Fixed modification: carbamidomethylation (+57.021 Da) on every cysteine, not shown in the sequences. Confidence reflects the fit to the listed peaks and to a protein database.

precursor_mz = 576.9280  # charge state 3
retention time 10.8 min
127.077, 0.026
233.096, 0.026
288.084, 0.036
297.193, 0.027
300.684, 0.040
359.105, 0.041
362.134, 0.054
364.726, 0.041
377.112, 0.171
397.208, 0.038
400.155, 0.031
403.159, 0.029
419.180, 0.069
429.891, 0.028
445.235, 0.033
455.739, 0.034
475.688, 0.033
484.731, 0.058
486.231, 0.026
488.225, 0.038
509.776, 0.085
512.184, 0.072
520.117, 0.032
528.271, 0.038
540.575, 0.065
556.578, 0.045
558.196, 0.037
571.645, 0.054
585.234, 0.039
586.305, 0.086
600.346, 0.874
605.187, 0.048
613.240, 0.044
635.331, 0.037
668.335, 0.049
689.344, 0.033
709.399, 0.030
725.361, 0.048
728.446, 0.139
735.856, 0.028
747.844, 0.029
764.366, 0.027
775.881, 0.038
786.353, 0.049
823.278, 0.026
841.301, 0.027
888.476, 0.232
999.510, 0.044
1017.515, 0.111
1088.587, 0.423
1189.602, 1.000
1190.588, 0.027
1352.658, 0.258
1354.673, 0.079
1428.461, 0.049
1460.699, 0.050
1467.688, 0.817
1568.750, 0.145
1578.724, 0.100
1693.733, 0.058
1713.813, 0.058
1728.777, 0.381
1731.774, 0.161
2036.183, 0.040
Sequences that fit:
#1 CTDYTAECKPQVTR: 99%
Modified residues: only the fixed ones
Formula: C70H113N21O26S2
Bond coverage: 8 of 13
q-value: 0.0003
Source protein: Vitronectin (VTN, P04004)
Residues: 51-64
Species: Homo sapiens
Precursor neutral mass: 1727.762 Da
Residues whose order the peaks leave open: T5-A6, P10-R14
Fragment matches: 359.105 b3-H2O; 364.726 y6 2+; 377.112 b3; 586.305 y10-H2O 2+; 600.346 y5; 668.335 y11-NH3 2+; 728.446 y6; 775.881 y13-H2O 2+; 823.278 b7-H2O; 841.301 b7; 888.476 y7; 999.510 y8-H2O; 1017.515 y8; 1189.602 y10; 1352.658 y11; 1467.688 y12; 1568.750 y13; 1728.777 precursor

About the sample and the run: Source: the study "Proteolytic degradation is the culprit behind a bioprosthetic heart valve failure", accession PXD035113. The sample is from Homo sapiens. Proteins were subjected to digestion with trypsin. The experiment used maXis as its mass spectrometer.